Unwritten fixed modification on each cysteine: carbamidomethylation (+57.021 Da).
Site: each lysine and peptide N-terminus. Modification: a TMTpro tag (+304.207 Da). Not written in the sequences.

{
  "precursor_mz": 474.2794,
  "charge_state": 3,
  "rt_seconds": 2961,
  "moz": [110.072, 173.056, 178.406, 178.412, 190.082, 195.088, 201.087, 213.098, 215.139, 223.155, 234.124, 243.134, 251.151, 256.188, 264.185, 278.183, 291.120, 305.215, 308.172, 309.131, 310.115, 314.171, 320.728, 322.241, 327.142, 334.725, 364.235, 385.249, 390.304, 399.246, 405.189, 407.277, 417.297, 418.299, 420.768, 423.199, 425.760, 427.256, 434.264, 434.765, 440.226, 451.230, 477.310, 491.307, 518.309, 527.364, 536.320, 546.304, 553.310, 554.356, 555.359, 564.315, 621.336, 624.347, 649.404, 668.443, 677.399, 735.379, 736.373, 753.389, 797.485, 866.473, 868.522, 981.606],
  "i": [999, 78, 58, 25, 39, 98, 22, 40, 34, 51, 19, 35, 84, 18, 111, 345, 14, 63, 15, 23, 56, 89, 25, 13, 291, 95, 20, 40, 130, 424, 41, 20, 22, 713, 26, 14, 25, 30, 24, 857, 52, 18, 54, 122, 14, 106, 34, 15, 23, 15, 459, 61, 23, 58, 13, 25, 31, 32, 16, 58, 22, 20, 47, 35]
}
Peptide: LHIEALLHGN
P(correct): 0.99
Also possible: none found
Modified residues: only the fixed ones
Molecular formula: C58[13C]7H106N16[15N]2O17
Theoretical neutral mass: 1419.8159 Da
Share of listed intensity explained: 88%
Cleavages seen: 8 of 9
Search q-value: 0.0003
Protein: Insulin-degrading enzyme (IDE, P14735)
Organism: Homo sapiens
Annotated peaks:
ion	m/z
y2	190.08
y3	327.14
y4	440.23
y5	553.31
y6	624.35
y7	753.39
y8	866.47
b1	418.30
b2	555.36
b2²⁺	278.18
b3	668.44
b3²⁺	334.73
b4	797.49
b4²⁺	399.25
b5	868.52
b5²⁺	434.77
b6	981.61
b6²⁺	491.31
y2-NH3	173.06
y3-H2O	309.13
y3-NH3	310.12
y4-NH3	423.20
y7-H2O	735.38
b5-H2O²⁺	425.76
a1	390.30
a2	527.36
HG internal	195.09
EA internal	201.09
IE-CO internal	215.14
HI-CO internal	223.16
IE internal	243.13
HI internal	251.15
LHG internal	308.17
IEA internal	314.17
LLH internal	364.24
IEAL internal	427.26
HIEA internal	451.23
imm(H)	110.07
tag ion	305.22

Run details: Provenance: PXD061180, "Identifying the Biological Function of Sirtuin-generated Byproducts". Taxonomy: Homo sapiens. Sample conditions: strain: HCT116; material: cell lysate; extract: soluble fraction after 48-58 °C heat gradient; multiplexed treatments: water control, O-acetyl-ADP-ribose, ADP-ribose, nicotinamide, NAD, AMP (1 mM each). Protease for the digest: trypsin. Setup: Orbitrap Fusion Lumos, HCD.